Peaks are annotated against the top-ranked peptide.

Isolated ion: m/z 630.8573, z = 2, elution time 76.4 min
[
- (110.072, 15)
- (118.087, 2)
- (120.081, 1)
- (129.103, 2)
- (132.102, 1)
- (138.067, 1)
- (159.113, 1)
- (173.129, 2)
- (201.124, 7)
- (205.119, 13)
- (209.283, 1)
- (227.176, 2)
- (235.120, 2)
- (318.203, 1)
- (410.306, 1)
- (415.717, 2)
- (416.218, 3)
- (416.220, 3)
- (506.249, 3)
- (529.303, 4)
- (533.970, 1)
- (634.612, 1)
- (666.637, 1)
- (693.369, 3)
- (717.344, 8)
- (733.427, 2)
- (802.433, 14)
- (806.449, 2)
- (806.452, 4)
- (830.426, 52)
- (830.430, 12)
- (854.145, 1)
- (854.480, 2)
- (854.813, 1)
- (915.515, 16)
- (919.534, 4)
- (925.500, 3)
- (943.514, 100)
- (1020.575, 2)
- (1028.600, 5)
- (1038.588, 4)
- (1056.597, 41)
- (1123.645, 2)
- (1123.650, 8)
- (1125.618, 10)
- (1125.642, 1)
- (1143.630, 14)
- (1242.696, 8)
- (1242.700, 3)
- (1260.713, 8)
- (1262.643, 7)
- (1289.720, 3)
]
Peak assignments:
y1: 118.087
y2: 205.119
y3: 318.203
y10: 1123.645
b2: 235.120
b4: 506.249
b6: 717.344
b7: 830.426
b7++: 415.717
b8: 943.514
b9: 1056.597
b10: 1143.630
b8-H2O: 925.500
b9-H2O: 1038.588
b10-H2O: 1125.618
a7: 802.433
a8: 915.515
a9: 1028.600
p: 1260.713
LS-CO internal: 173.129
LS internal: 201.124
LL internal: 227.176
PRDPNL internal: 693.369
H immonium: 110.072
Peptide: HPRDPNLLLSV
Est. probability: 99%
Chemical formula: C56H93N17O16
Matched intensity: 80%
Bonds covered: 8 of 10
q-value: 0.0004
Source protein: Polycomb protein EED (EED, O75530)
Residues: 199-209
Organism: Homo sapiens
Measured neutral mass: 1259.700 Da

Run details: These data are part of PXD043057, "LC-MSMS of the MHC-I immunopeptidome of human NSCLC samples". Species of origin: Homo sapiens. The sample: material: lung tumor tissue; clinical group: non-small cell lung carcinoma; extract: MHC class I immunoprecipitation (W6/32), eluted peptides. Was there a digestion step? No, the peptides were measured without protease treatment. These spectra were measured on orbitrap.